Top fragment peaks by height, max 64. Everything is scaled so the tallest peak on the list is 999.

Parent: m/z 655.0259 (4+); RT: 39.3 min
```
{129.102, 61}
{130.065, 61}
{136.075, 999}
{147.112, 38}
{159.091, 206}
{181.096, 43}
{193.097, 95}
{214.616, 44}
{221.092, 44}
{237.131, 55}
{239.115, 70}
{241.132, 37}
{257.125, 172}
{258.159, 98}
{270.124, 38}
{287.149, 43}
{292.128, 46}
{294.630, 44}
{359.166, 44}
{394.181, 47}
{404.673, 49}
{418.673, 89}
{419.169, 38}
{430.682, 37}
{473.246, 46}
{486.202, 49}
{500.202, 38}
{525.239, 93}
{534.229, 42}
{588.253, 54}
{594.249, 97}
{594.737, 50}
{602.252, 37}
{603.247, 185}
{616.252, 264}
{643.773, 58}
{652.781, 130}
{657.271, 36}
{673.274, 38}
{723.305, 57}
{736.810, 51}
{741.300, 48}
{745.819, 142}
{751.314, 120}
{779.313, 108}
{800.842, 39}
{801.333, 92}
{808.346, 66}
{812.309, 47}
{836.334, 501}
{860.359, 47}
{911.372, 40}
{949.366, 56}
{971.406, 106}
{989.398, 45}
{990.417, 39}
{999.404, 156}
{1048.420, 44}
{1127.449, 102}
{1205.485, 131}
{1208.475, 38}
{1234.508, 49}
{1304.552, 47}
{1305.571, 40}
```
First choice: DRSPC[+57.0215]YGYQWVSEEHEEAHHT, probability 99%
Modifications: carbamidomethylation on C5; Monoisotopic mass: 2616.0724 Da; Error: +0.8 ppm; Matched intensity: 77%; Backbone bonds with an ion: 13 of 20; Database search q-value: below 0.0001; Precursor neutral mass: 2616.074 Da; Cleavage: one end was not made by the enzyme
Annotation:
mz,ion
257.125,y2+
394.181,y3+
723.305,y6+
860.359,y7+
430.682,y7++
989.398,y8+
1205.485,y10+
603.247,y10++
1304.552,y11+
652.781,y11++
745.819,y12++
359.166,b3+
616.252,b5+
779.313,b6+
836.334,b7+
418.673,b7++
999.404,b8+
500.202,b8++
1127.449,b9+
657.271,b10++
239.115,y2-H2O+
971.406,y8-H2O+
486.202,y8-H2O++
594.249,y10-H2O++
643.773,y11-H2O++
736.810,y12-H2O++
800.842,y13-H2O++
801.333,y13-NH3++
911.372,y15-NH3++
588.253,a5+
751.314,a6+
193.097,int(YG-CO)
221.092,int(YG)
292.128,int(YQ)
136.075,immonium Y
159.091,immonium W

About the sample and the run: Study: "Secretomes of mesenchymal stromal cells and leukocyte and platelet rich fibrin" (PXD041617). The sample analysed here came from Homo sapiens. Experimental condition: material: L-PRF conditioned medium; extract: conditioned medium, 3 kDa ultrafiltration. Proteins were cut into peptides with trypsin. Which instrument and fragmentation? LTQ Orbitrap Elite and HCD.